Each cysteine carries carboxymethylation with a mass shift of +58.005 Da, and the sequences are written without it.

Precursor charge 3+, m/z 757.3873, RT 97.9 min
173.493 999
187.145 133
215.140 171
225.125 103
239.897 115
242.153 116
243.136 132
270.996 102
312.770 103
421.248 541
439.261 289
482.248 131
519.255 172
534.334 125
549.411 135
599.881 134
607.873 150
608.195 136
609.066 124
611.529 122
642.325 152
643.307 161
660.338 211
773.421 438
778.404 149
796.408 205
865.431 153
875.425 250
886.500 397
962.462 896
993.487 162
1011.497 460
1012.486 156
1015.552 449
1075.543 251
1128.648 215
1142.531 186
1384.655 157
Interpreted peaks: 660.338 y5, 773.421 y6, 886.500 y7, 1015.552 y8, 1128.648 y9, 421.248 b4, 796.408 b7, 1011.497 b9, 1142.531 b10, 1384.655 b12, 642.325 y5-H2O, 643.307 y5-NH3, 778.404 b7-H2O, 865.431 b8-H2O, 993.487 b9-H2O, 187.145 internal TL-CO, 215.140 internal TL, 225.125 internal LE-H2O, 242.153 internal LQ, 243.136 internal LE
Suggested sequence: LHAVCTLSQMLEILQQQEK (prob. 0.90)
Modified residues: only the fixed ones
Chemical formula: C97H164N26O32S2
Mass error: -2.0 ppm
Explained intensity: 52%
Bond coverage: 8 of 18
From protein: Uridine 5'-monophosphate synthase (Umps, P13439)
Location: 170-188
Measured neutral mass: 2269.140 Da

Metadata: The sample is from Mus musculus. The enzyme used for digestion was trypsin. Instrument for these spectra: Orbitrap Fusion.